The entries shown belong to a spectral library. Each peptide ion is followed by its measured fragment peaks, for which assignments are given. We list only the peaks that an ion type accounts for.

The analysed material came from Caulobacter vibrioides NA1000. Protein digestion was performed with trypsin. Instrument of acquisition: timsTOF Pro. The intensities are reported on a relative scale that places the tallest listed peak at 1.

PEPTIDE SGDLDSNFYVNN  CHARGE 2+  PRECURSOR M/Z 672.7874
1212.496 | 0.24 (b11)
1098.477 | 0.17 (b10)
1081.456 | 0.30 (b10-17)
999.403 | 0.31 (b9)
982.373 | 0.37 (b9-17)
981.383 | 0.16 (b9-18)
954.392 | 0.10 (y8-18)
836.345 | 0.64 (b8)
819.309 | 0.36 (b8-17)
818.332 | 0.66 (b8-18)
808.344 | 0.36 (a8)
656.295 | 0.34 (y5)
575.225 | 0.17 (b6)
557.213 | 0.25 (b6-18)
509.232 | 0.31 (y4)
492.208 | 1.00 (y4-17)
488.199 | 0.38 (b5)
470.179 | 0.14 (b5-18)
464.178 | 0.60 (int DSNF)
460.204 | 0.11 (a5)
346.177 | 0.17 (y3)
329.145 | 0.12 (y3-17)
260.088 | 0.12 (b3)
247.103 | 0.28 (y2)
230.078 | 0.31 (y2-17)
Confidence in the match: 0.99

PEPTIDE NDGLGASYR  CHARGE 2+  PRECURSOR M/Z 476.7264
838.409 | 0.24 (y8)
723.377 | 0.39 (y7)
666.353 | 0.10 (y6)
553.271 | 1.00 (y5)
496.251 | 0.19 (y4)
468.208 | 0.05 (prec-17(2+))
408.194 | 0.11 (y3-17)
338.176 | 0.04 (y2)
321.154 | 0.05 (y2-17)
287.097 | 0.11 (b3)
270.072 | 0.04 (b3-17)
230.075 | 0.29 (b2)
Confidence in the match: 0.99

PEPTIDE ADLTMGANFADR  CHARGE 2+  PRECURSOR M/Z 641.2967
982.427 | 0.10 (y9)
881.408 | 0.29 (y8)
750.351 | 1.00 (y7)
622.298 | 0.47 (y5)
539.269 | 0.14 (y10-18(2+))
514.230 | 0.30 (b5-18)
508.251 | 0.13 (y4)
401.204 | 0.55 (b4)
383.191 | 0.47 (b4-18)
290.141 | 0.15 (y2)
Confidence in the match: 0.99

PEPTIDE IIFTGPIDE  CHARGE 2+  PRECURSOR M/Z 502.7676
778.357 | 0.41 (y7)
760.344 | 0.11 (y7-18)
629.364 | 1.00 (b6)
532.314 | 0.31 (b5)
530.246 | 0.35 (y5)
514.299 | 0.32 (b5-18)
475.290 | 0.15 (b4)
473.219 | 0.15 (y4)
455.210 | 0.10 (y4-18)
403.195 | 0.13 (int FTGP)
383.189 | 0.19 (int GPID)
374.243 | 0.14 (b3)
263.085 | 0.24 (y2)
245.077 | 0.10 (y2-18)
Confidence in the match: 0.98